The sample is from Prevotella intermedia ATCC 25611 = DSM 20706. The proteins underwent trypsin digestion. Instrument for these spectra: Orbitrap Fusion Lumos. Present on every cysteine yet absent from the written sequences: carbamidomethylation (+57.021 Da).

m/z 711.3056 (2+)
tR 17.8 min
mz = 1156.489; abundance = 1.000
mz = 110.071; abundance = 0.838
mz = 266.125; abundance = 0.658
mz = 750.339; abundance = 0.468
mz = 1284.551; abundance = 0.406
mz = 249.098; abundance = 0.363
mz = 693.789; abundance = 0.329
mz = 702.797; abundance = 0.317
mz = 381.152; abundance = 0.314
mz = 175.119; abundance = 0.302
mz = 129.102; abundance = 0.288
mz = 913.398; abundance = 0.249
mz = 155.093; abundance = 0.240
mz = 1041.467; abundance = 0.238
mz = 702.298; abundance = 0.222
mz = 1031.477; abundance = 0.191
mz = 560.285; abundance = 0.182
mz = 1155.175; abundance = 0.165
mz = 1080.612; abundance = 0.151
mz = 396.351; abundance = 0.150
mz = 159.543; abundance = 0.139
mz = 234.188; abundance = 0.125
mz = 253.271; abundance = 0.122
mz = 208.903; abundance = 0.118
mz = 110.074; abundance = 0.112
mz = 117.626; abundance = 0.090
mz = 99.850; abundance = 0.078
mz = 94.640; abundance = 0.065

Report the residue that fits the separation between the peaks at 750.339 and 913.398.
The gap comes to 163.059. The residue that fits is tyrosine (Y), residue mass 163.063.

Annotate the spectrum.
y1+ +R	175.12
y7+	750.34
y8+ +Y	913.40
y9+ +Q	1041.47
y10+ +D	1156.49
y11+ +Q	1284.55
b2+ +HQ	266.13
b3+ +D	381.15
b2-NH3+	249.10
precursor-H2O++	702.30
precursor-NH3++	702.80
imm(H)	110.07

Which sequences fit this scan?
HQDQYTNASSDR
How sure: 99%

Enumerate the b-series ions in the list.
b2 and b3.

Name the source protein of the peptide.
SusC/RagA family protein (CUB97_06180, A0A2M8M9J5), residues 988 to 999.

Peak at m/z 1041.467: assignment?
At m/z 1041.467 the ion is y9+, which denotes the last 9 residues (QYTNASSDR), charge 1+.